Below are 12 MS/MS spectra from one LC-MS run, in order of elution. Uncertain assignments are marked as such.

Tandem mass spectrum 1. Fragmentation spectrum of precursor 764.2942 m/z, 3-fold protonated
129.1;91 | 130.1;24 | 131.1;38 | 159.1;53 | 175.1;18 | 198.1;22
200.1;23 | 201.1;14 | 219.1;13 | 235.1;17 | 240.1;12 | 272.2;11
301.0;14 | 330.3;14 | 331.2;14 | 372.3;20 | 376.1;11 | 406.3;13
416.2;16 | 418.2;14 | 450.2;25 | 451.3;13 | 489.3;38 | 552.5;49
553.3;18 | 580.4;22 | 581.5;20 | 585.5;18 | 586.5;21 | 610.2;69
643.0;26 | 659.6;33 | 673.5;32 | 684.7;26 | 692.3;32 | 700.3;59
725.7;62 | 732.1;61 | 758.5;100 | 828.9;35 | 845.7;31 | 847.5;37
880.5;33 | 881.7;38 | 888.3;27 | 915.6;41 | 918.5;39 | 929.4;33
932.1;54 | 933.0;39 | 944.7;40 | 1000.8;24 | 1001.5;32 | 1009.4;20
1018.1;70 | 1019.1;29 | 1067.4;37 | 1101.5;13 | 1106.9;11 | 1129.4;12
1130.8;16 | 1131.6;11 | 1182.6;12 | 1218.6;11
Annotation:
  219.1 y2
  418.2 y4
  489.3 y5
  847.5 y9
  918.5 y10
  552.5 y12^2+
  1218.6 y13
  610.2 y13^2+
  659.6 y14^2+
  845.7 y17^2+
  929.4 y18^2+
  1067.4 y21^2+
  159.1 b2
  331.2 b4
  1001.5 b20^2+
  272.2 y3-H2O
  880.5 y18-H3PO4^2+
  932.1 y19-H3PO4^2+
  1018.1 y21-H3PO4^2+
  198.1 b3-H2O
  416.2 b5-H2O
  888.3 b19-H3PO4^2+
  131.1 a2
  732.1 prec-H3PO4^3+
  758.5 prec-H2O^3+
Likeliest peptide: GTGDCS(+79.97)DEEVDGKADGADAKAAE
ID confidence: 0.90

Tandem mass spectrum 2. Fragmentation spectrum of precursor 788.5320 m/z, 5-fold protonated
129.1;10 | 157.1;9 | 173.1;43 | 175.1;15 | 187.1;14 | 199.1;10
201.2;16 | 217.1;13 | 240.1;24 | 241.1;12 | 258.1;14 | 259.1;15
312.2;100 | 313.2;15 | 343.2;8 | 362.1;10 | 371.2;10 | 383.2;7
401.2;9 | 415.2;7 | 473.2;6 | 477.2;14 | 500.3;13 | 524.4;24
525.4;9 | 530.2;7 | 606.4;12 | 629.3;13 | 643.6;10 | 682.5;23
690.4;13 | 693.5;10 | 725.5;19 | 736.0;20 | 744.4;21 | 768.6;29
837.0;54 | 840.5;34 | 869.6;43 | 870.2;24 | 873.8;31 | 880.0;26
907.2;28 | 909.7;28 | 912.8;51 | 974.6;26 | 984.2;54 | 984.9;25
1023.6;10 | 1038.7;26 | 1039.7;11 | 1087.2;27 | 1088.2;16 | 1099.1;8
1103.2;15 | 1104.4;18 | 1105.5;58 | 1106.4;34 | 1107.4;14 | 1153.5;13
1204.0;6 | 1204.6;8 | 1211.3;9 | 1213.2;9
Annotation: none
Likeliest peptide: no confident match

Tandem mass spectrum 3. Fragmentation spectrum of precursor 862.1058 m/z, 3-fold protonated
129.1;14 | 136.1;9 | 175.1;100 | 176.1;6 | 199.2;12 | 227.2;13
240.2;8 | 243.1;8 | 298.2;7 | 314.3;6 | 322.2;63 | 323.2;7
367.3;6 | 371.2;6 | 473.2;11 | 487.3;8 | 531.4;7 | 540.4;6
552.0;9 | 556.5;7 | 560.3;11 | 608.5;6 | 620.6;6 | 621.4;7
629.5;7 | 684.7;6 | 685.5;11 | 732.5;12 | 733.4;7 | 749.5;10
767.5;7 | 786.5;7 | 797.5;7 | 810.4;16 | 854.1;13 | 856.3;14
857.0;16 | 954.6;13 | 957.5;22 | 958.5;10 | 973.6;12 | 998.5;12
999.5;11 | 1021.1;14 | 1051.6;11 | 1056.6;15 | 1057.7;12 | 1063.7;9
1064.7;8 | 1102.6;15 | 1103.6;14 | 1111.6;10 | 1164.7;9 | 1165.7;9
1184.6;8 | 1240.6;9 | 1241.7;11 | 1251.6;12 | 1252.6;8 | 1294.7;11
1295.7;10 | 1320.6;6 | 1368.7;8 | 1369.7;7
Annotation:
  175.1 y1
  531.4 y4
  973.6 y8
  487.3 y8^2+
  1102.6 y9
  552.0 y9^2+
  608.5 y10^2+
  998.5 b8
  1111.6 b9
  556.5 b9^2+
  1240.6 b10
  1368.7 b11
  684.7 b11^2+
  732.5 y6 or b12-H2O^2+
  136.1 immonium Y
  1369.7 b11 isotope
Likeliest peptide: YLDRFSSELEQIELQNSIKDR with an M+1 precursor
ID confidence: 0.85

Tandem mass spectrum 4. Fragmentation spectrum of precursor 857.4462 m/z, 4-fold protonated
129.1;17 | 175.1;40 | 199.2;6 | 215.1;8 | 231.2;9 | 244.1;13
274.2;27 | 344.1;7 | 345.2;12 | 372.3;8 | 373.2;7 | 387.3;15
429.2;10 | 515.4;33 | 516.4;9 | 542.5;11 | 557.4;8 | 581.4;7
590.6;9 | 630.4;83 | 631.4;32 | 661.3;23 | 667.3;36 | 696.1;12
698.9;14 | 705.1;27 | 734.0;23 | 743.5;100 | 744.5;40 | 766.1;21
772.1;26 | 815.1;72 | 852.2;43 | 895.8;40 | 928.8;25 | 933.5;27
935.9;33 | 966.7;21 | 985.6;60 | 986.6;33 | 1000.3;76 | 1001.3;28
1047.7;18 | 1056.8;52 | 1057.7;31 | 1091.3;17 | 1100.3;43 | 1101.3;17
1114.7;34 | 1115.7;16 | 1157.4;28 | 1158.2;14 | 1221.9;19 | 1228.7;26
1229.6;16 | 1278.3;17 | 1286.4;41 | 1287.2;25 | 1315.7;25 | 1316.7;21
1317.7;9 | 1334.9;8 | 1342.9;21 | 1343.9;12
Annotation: none
Likeliest peptide: unassigned

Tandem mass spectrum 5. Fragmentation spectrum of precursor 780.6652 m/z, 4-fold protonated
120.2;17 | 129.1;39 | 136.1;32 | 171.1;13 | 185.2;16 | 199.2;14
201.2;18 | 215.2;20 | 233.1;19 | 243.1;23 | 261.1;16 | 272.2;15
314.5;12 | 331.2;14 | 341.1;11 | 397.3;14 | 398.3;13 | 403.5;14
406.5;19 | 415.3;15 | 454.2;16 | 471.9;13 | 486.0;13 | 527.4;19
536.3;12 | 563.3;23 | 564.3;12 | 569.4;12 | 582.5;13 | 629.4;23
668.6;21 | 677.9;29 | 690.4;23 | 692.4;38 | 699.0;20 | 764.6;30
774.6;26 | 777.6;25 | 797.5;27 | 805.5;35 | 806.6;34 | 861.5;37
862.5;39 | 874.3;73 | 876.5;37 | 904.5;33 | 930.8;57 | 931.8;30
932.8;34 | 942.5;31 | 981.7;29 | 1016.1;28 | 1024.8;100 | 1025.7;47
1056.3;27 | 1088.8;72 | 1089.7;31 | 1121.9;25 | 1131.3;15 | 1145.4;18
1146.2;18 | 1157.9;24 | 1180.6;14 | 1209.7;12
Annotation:
  563.3 y5
  692.4 y6
  805.5 y7
  403.5 y7^2+
  876.5 y8
  874.3 y16^2+
  930.8 y17^2+
  1024.8 y19^2+
  1088.8 y20^2+
  1145.4 y21^2+
  243.1 b2
  415.3 b7^2+
  942.5 b8
  471.9 b8^2+
  1121.9 b20^2+
  129.1 y1-H2O
  904.5 b16-H2O^2+
  1056.3 b19-H2O^2+
  215.2 a2
Likeliest peptide: LEKENQSLQSTIQGLRDTSLALEESSLK with an M+2 precursor
ID confidence: 0.85

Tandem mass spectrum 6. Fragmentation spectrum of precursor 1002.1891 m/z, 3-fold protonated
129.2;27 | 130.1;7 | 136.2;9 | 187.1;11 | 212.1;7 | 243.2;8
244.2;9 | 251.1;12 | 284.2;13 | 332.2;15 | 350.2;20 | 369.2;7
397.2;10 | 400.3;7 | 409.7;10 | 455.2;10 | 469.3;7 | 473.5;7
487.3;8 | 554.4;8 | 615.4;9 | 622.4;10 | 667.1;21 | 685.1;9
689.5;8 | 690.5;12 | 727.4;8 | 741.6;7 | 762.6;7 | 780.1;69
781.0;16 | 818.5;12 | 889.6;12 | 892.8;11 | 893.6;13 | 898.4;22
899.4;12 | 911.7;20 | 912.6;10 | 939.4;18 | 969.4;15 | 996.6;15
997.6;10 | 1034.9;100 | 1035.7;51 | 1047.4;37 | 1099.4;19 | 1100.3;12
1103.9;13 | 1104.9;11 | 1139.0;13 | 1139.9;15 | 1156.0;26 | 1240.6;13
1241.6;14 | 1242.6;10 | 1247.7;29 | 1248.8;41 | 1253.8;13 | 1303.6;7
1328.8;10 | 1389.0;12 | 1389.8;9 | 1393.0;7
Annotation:
  487.3 y5
  244.2 y5^2+
  1240.6 y12
  685.1 y13^2+
  741.6 y14^2+
  1047.4 y20^2+
  1103.9 y21^2+
  1139.0 y22^2+
  1389.0 y27^2+
  400.3 b4
  727.4 b7
  129.2 y1-H2O
  187.1 y2-NH3
  469.3 y5-H2O
  939.4 y9-H2O
  893.6 b9-H2O
  818.5 b16^2+ or y16-H2O^2+
Likeliest peptide: VKGDVDLALPNVEGDLKGPEIDIEGPEGK with an M+1 precursor
ID confidence: 0.70
Close rivals: VKGDVDLALPN(+0.98)VEGDLKGPEIDIEGPEGK (0.10)

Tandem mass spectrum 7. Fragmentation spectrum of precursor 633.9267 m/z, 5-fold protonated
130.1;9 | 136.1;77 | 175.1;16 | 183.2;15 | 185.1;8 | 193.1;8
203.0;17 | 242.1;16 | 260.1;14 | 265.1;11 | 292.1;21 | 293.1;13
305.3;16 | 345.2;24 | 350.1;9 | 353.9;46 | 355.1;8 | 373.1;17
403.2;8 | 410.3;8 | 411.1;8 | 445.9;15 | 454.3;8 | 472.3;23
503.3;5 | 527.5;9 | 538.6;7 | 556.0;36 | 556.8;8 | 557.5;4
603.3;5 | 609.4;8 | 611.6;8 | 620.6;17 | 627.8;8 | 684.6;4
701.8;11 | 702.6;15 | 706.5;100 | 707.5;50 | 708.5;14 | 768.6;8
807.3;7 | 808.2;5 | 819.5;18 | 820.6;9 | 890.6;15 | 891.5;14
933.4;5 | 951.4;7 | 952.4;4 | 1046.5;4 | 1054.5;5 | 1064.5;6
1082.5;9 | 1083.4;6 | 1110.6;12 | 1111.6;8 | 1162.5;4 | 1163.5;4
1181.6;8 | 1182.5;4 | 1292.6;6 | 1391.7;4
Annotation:
  472.3 y4
  609.4 y5
  305.3 y5^2+
  706.5 y6
  353.9 y6^2+
  819.5 y7
  410.3 y7^2+
  890.6 y8
  445.9 y8^2+
  527.5 y9^2+
  1110.6 y10
  556.0 y10^2+
  620.6 y11^2+
  701.8 y12^2+
  1181.6 y22^2+
  203.0 b2
  260.1 b3
  373.1 b4
  603.3 b6
  403.2 b8^2+
  185.1 b2-H2O
  242.1 b3-H2O
  345.2 a4
  175.1 y1 or a2
  136.1 immonium Y
  707.5 y6 isotope
  820.6 y7 isotope
  1111.6 y10 isotope
Likeliest peptide: TTGIVMDSGD(-18.01)GVTHTVPIYEGYALPHAILR
ID confidence: 0.25
Close rivals: TTGIVMDSGDGVT(-18.01)HTVPIYEGYALPHAILR (0.15); TTGIVMDSGDGVTHT(-18.01)VPIYEGYALPHAILR (0.15); TTGIVMD(-18.01)SGDGVTHTVPIYEGYALPHAILR (0.15)

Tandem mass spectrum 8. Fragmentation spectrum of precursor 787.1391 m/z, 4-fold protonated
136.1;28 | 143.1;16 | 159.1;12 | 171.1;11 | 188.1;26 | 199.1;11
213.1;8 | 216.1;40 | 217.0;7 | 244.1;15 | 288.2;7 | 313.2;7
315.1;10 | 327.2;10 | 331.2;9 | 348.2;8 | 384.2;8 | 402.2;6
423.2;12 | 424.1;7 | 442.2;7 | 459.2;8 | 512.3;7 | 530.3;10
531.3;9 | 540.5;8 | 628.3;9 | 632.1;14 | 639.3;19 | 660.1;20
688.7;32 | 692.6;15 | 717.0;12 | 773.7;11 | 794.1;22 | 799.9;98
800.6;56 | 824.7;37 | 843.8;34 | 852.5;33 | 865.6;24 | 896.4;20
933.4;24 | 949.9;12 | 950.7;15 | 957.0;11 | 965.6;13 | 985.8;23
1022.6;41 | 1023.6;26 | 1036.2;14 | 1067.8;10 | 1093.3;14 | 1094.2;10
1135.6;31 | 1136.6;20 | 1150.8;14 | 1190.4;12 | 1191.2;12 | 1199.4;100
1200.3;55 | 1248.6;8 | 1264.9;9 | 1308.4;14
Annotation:
  423.2 y3
  639.3 y5
  852.5 y7
  965.6 y8
  1022.6 y9
  1135.6 y10
  1248.6 y11
  985.8 y18^2+
  1036.2 y19^2+
  1093.3 y20^2+
  1150.8 y21^2+
  1199.4 y22^2+
  799.9 y22^3+
  1264.9 y23^2+
  843.8 y23^3+
  1308.4 y24^2+
  896.4 y25^3+
  216.1 b2
  331.2 b3
  459.2 b4
  530.3 b5
  199.1 b2-NH3
  313.2 b3-H2O
  442.2 b4-NH3
  188.1 a2
  1023.6 y9 isotope
  1136.6 y10 isotope
Likeliest peptide: NTDQASMPDNTAAQKVSHLLGINVTDFTR with an M+1 precursor
ID confidence: 0.75
Close rivals: NTDQASMPDN(+0.98)TAAQKVSHLLGINVTDFTR (0.05)

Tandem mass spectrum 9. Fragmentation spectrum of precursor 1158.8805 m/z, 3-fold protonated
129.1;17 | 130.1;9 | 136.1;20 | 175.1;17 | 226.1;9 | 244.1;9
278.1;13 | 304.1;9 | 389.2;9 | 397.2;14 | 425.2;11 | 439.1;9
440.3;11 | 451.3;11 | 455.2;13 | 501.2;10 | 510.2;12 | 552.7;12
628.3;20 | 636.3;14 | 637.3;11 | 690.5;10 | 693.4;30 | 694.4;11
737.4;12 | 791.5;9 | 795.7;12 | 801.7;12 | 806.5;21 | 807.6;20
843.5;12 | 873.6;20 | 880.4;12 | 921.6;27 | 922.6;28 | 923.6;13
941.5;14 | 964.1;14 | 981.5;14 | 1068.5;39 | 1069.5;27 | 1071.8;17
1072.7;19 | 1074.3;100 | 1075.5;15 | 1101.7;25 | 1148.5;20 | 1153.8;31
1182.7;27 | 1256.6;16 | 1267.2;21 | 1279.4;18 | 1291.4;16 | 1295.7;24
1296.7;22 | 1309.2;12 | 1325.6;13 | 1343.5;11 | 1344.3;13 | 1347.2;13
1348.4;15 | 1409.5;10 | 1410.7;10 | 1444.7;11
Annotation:
  175.1 y1
  451.3 y3
  694.4 y6
  922.6 y8
  1182.7 y10
  1296.7 y11
  278.1 b3
  425.2 b4
  941.5 b8-H2O
  843.5 b15-H2O^2+
  1410.7 y12-NH3 or b26-H2O^2+
  136.1 immonium Y
  923.6 y8 isotope
Likeliest peptide: GYGFIEYEKAQSSQDAVSSMNLFDLGGQ(+0.98)YLR
ID confidence: 0.25
Close rivals: GYGFIEYEKAQ(+0.98)SSQDAVSSMNLFDLGGQYLR (0.15); GYGFIEYEKAQSSQDAVSSMNLFDLGGQYLR with an M+1 precursor (0.15); GYGFIEYEKAQSSQDAVSSMN(+0.98)LFDLGGQYLR (0.10)

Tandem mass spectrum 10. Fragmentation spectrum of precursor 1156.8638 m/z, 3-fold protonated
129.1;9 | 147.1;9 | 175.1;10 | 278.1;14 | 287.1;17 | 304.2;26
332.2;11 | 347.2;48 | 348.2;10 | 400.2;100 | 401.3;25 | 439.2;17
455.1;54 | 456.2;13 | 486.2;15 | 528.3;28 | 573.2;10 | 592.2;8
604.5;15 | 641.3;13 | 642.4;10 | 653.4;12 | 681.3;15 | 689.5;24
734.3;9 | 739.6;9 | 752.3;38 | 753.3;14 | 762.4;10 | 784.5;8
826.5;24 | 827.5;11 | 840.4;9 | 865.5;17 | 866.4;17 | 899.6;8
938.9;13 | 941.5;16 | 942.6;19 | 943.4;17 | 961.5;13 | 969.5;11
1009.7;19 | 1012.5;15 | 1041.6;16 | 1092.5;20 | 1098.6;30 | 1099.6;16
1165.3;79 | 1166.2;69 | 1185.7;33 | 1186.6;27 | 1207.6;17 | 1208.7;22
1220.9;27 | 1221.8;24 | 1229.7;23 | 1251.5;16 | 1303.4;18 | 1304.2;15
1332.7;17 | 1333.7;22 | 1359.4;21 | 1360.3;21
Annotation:
  147.1 y1
  278.1 y2
  592.2 y5
  840.4 y7
  941.5 y8
  1207.6 y10
  689.5 y12^2+
  784.5 y14^2+
  1165.3 y21^2+
  1359.4 y24^2+
  304.2 b2
  455.1 b3
  681.3 b5
  752.3 b6
  865.5 b7
  1012.5 b8
  129.1 y1-H2O
  287.1 b2-NH3
  734.3 b6-H2O
  942.6 b16-H2O^2+ or y17^2+
  456.2 b3 isotope
  753.3 b6 isotope
Likeliest peptide: FRC(+47.98)PEALFQPSFLGMESCGIHETTFNSIMK
ID confidence: 0.90

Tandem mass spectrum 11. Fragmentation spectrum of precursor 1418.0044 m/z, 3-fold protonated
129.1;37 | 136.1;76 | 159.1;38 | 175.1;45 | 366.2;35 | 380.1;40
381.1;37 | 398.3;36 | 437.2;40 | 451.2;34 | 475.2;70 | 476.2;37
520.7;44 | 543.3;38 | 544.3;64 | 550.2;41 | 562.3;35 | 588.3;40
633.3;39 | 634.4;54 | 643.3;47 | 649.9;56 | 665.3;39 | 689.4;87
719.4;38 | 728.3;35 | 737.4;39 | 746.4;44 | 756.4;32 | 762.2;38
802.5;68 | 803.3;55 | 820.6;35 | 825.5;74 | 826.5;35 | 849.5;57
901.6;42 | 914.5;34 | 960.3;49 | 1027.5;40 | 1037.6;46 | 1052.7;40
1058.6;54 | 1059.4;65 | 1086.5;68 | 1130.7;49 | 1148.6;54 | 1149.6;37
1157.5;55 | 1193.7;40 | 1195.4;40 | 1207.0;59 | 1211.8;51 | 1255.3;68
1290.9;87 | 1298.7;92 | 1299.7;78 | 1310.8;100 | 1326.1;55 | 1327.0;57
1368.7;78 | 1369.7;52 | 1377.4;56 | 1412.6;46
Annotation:
  175.1 y1
  475.2 y4
  588.3 y5
  689.4 y6
  802.5 y7
  901.6 y8
  1086.5 y10
  1298.7 y12
  1211.8 y22^2+
  1255.3 y23^2+
  1290.9 y24^2+
  1326.1 y25^2+
  380.1 b3
  136.1 immonium Y
  1299.7 y12 isotope
Likeliest peptide: LCYVALDFEN(+0.98)EMATAASSSSLEKSYELPDGQVITIGNER
ID confidence: 0.75
Close rivals: LCYVALDFENEMATAASSSSLEKSYELPDGQVITIGNER with an M+1 precursor (0.15)

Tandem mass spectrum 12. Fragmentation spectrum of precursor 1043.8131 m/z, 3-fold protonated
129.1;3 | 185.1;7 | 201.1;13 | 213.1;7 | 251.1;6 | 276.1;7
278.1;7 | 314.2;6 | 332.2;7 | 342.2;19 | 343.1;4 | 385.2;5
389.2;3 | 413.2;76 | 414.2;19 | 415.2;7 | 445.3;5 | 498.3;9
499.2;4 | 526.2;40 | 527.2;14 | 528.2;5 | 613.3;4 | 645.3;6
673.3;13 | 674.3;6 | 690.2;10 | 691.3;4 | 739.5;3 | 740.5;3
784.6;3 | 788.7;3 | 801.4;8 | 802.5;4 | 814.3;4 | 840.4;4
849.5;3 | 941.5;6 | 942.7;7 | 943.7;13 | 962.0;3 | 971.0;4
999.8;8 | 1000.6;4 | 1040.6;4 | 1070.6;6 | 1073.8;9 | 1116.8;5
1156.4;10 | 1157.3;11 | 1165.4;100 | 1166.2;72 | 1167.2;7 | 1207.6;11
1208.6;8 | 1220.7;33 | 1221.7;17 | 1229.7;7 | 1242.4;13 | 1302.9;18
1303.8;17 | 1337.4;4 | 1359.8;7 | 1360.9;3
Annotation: none
Likeliest peptide: unassigned

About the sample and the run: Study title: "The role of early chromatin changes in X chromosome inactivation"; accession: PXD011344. The specimen is from Mus musculus. Sample conditions: strain: TX1072 female embryonic stem cell line or derived clone; material: embryonic stem cell nuclear extract; extract: anti-FLAG immunoprecipitation, on-bead digest. The digest was prepared with trypsin. Instrument: Orbitrap Fusion; fragmentation: HCD. Fragment tolerance: 0.5 m/z.